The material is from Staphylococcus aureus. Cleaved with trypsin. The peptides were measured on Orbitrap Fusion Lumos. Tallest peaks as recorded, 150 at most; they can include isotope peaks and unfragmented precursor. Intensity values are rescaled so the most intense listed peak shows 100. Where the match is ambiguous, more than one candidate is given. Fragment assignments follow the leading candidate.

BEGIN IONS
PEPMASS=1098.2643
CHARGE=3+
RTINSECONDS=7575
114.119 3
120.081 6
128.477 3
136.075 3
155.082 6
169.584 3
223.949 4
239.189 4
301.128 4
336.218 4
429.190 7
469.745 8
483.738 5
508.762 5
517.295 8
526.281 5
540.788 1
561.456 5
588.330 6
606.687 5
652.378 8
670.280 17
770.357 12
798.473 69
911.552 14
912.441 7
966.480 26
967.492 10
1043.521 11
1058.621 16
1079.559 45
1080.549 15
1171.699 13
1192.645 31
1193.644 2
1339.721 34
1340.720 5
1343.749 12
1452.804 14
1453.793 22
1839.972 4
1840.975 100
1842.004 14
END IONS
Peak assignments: y4 517.295; y5 588.330; y7 798.473; y8 911.552; y9 1058.621; y10 1171.699; y12 1343.749; y18 1840.975; b2 301.128; b3 429.190; b7 770.357; b9 966.480; b9^2+ 483.738; b10 1079.559; b11 1192.645; b12 1339.721; b13 1452.804; internal GP 155.082; imm(F) 120.081; imm(Y) 136.075; b11 isotope 1193.644; b12 isotope 1340.720
Peptide call: YHQVGQGPVLIFIPGANGTGDIFLPLAEQLK
Assignment confidence: 99%
Calculated mass: 3291.7656 Da
Explained intensity: 73%
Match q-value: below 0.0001
Order not fixed by the main ion series: Y1-H2, V4-G7, P8-V9, P14-T19, G20-D21, P25-L26, E28-K31